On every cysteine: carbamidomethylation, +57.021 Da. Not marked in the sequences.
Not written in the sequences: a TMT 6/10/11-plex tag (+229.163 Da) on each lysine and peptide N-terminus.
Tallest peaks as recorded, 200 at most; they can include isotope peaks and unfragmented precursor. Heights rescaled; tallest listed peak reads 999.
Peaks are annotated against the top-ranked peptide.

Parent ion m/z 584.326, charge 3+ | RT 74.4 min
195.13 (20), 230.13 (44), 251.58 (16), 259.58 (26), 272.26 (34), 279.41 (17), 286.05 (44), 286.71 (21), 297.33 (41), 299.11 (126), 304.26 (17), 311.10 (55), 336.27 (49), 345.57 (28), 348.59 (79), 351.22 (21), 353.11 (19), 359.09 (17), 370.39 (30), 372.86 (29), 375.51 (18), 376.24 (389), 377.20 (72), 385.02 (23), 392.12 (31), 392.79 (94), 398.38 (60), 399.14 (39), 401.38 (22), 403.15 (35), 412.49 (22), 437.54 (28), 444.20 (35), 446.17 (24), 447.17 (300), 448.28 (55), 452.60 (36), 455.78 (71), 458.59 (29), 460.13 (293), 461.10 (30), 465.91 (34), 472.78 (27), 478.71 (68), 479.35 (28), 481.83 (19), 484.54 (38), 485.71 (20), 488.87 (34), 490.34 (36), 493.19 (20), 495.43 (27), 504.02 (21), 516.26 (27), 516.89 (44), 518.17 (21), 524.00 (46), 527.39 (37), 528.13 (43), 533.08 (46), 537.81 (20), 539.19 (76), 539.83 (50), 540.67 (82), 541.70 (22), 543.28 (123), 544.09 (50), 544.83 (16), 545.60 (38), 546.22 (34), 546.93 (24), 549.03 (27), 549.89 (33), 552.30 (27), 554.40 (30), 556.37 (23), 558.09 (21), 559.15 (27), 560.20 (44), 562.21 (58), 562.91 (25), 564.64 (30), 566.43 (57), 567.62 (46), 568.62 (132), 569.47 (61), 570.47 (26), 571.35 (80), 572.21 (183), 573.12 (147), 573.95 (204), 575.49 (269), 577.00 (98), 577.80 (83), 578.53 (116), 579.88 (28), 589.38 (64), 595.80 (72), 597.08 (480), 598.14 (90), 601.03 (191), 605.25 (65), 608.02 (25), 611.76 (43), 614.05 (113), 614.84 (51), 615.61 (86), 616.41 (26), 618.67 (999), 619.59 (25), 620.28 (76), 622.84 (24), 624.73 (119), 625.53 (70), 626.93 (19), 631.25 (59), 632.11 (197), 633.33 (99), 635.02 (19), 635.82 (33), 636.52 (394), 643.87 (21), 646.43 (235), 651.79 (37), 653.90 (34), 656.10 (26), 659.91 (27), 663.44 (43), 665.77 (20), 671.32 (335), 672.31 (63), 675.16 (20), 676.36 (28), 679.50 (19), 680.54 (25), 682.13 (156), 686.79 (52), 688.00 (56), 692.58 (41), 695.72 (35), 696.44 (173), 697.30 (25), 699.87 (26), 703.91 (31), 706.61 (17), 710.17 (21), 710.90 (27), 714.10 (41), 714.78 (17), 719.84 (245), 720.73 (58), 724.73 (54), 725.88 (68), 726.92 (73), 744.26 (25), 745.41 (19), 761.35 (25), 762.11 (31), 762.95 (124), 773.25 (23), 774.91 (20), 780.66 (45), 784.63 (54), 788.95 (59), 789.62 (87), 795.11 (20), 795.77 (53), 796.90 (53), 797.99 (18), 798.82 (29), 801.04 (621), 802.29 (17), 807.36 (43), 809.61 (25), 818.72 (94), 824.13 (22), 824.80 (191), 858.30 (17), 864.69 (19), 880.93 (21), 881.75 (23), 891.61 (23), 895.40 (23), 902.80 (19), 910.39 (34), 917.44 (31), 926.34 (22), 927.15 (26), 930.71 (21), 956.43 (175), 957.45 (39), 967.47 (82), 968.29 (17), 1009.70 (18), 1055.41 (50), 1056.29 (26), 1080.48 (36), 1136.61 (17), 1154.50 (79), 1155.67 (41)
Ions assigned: y3 +VER (403.15) | y4 +G (460.13) | y5 +H (597.08) | y5++ (299.11) | y6 +V (696.44) | y8 +DV (910.39) | y9 +G (967.47) | y10 +L (1080.48) | y10++ (540.67) | b2 +DV (444.20) | b3 +V (543.28) | b4 +Q (671.32) | b5++ +L (392.79) | b7 +GD (956.43) | b10++ +VVH (646.43) | y8-H2O++ or y8-NH3++ (447.17) | prec-H2O+++ (578.53) | y4 isotope (461.10) | b3 isotope (544.09) | y5 isotope (598.14) | b4 isotope (672.31) | y6 isotope (697.30) | b7 isotope (957.45) | y9 isotope (968.29)
Proposed sequence: DVVQLGDVVHGVER, 99%
Mods: only the fixed ones; Molecular formula: C73[13C]4H128N21[15N]O24; Matched intensity: 22%; Bonds covered: 10 of 13; From protein: NAD-dependent protein deacetylase sirtuin-3 (Sirt3, Q8R104); Location: 294-307; Protein's organism: Mus musculus; Observed mass: 1749.956 Da

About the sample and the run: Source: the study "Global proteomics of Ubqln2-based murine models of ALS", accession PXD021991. The study covers Homo sapiens and Mus musculus. Recorded for this sample: material: hippocampus; tmt channels: Ubqln2 knockout and wild type littermates mixed; method: TMT10-plex SPS-MS3, Orbitrap Fusion; fraction: 1. The digest was prepared with trypsin. How were the ions fragmented? By CID. Expect fragment mass errors of up to 0.5 m/z.